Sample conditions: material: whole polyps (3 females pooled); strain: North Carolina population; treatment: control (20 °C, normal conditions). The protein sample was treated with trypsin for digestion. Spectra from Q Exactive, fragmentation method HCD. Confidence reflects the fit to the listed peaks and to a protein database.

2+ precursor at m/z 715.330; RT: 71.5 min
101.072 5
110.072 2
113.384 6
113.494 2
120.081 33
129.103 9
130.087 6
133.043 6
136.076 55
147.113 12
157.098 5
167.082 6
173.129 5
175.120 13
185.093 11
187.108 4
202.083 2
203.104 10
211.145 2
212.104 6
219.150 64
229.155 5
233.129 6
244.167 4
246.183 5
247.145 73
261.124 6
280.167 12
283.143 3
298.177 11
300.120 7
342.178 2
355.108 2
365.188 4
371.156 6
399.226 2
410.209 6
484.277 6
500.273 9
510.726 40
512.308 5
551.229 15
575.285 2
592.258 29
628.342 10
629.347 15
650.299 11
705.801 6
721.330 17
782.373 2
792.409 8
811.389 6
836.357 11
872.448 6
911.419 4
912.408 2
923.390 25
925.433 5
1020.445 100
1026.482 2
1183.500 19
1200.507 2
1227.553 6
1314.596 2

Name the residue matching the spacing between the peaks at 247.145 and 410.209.
gap=163.064; residue=tyrosine (Y); residue mass=163.063

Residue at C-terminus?
The residue is arginine (R).

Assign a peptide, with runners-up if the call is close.
VFYPSDAVSC[+57.0215]ER
Estimated probability: 99%
Also possible: none in contention

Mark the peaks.
120.081 imm. F; 133.043 imm. C(cam); 136.076 imm. Y; 157.098 int. PS-CO; 167.082 int. PS-H2O; 175.120 y1; 185.093 int. PS; 187.108 int. VS; 219.150 a2; 233.129 int. YP-CO; 247.145 b2; 261.124 int. YP; 300.120 int. PSD; 371.156 int. PSDA; 410.209 b3; 510.726 y9(2+); 551.229 y4; 592.258 y10(2+); 650.299 y5; 721.330 y6; 836.357 y7; 923.390 y8; 1020.445 y9; 1183.500 y10

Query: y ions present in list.
y1, y4, y5, y6, y7, y8, y9 and y10.